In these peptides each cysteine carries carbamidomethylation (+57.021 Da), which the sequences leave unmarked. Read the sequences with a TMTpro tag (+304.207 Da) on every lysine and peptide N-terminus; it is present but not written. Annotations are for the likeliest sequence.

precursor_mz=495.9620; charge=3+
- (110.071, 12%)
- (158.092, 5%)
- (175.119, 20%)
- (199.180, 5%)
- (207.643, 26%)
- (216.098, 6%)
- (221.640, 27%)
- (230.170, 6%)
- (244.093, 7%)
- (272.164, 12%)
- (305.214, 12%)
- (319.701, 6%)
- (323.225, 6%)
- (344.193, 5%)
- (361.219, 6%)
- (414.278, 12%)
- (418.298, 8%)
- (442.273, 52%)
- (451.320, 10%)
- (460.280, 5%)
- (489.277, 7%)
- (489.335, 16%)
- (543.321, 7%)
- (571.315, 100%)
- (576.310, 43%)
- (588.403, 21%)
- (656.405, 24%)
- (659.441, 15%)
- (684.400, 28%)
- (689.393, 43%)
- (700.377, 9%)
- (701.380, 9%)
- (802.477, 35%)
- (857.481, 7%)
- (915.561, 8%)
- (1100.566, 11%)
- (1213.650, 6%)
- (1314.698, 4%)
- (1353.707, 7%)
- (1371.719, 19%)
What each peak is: y1+ +R 175.119, y3+ +SV 361.219, y4+ +Q 489.277, y5+ +S 576.310, y6+ +L 689.393, y7+ +L 802.477, y8+ +I 915.561, b1+ +H 442.273, b1++ 221.640, b2+ +E 571.315, b3+ +I 684.400, y1-NH3+ 158.092, y3-NH3+ 344.193, a1+ 414.278, a2+ 543.321, a3+ 656.405, int(SQ) 216.098, imm H 110.071, cleaved tag 305.214
Putative IDs:
* HEILLSQSVR (prob. 99%)
Chemical formula: C59[13C]7H113N17[15N]2O19; Calculated mass: 1484.8636 Da; Precursor mass error: +0.4 ppm; Cleavages seen: 8 of 9; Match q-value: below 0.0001; Protein: Delta-1-pyrroline-5-carboxylate synthase (Aldh18a1, Q9Z110); Protein positions: 129-138; Neutral mass: 1484.864 Da; Order not fixed by the main ion series: S8-V9

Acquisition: The specimen is from Mus musculus. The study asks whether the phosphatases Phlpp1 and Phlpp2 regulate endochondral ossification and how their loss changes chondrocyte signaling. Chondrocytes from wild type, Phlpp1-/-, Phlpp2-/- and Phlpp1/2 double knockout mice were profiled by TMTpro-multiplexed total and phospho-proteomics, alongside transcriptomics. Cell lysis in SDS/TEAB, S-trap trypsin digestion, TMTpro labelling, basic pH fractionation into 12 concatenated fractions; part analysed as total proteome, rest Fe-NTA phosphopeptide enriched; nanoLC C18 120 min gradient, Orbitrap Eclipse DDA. Recorded for this sample: material: chondrocytes; extract: total protein (unenriched); fraction: 06. Proteolytic enzyme: trypsin.